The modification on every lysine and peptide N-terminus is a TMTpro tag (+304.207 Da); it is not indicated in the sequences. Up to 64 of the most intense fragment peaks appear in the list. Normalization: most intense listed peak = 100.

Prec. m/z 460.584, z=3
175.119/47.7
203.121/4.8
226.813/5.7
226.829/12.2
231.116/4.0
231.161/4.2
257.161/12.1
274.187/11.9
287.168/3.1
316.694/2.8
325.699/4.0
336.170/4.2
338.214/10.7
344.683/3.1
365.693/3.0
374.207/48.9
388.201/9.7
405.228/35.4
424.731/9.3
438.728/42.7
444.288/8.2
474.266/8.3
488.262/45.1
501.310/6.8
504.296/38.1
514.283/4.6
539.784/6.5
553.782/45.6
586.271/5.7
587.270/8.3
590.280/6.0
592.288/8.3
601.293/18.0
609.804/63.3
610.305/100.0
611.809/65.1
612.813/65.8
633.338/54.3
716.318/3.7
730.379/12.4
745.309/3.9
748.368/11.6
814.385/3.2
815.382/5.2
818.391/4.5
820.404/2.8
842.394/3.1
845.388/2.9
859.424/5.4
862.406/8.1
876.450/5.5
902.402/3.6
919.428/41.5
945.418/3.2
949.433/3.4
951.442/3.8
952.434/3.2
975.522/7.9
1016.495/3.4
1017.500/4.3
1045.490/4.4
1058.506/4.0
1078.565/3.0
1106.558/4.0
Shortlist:
* RGNDEVMVR (99%)
Modified residues: only the fixed ones
Molecular formula: C50[13C]7H99N17[15N]2O18S
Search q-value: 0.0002
Protein: Aconitate hydratase (acnA, Q6MIH9)
Position in protein: 713-721
Organism: Bdellovibrio bacteriovorus
Neutral mass: 1378.730 Da
Residues the ladder does not order: none
Annotated peaks:
mz,ion
175.119,y1
203.121,internal-VM-CO
231.116,internal-VM
231.161,b1 2+
257.161,y2-NH3
274.187,y2
316.694,b3 2+
365.693,b4-NH3 2+
374.207,b4 2+
388.201,y3-NH3
405.228,y3
438.728,b5 2+
488.262,b6 2+
501.310,b2-NH3
504.296,y4
553.782,b7 2+
633.338,y5
730.379,b4-NH3
748.368,y6
845.388,y7-NH3
859.424,b5-NH3
862.406,y7
876.450,b5
902.402,y8-NH3
919.428,y8
975.522,b6
1078.565,a7
1106.558,b7

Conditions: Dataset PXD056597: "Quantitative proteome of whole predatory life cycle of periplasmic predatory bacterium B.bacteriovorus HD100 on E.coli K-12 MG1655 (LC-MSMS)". The analysed material came from Bdellovibrio bacteriovorus HD100. Experimental condition: strain: HD100 and K-12 MG1655; material: cell pellet; genotype: wild type; medium: Ca/HEPES buffer. The digest was prepared with trypsin. Instrument used: Orbitrap Fusion Lumos.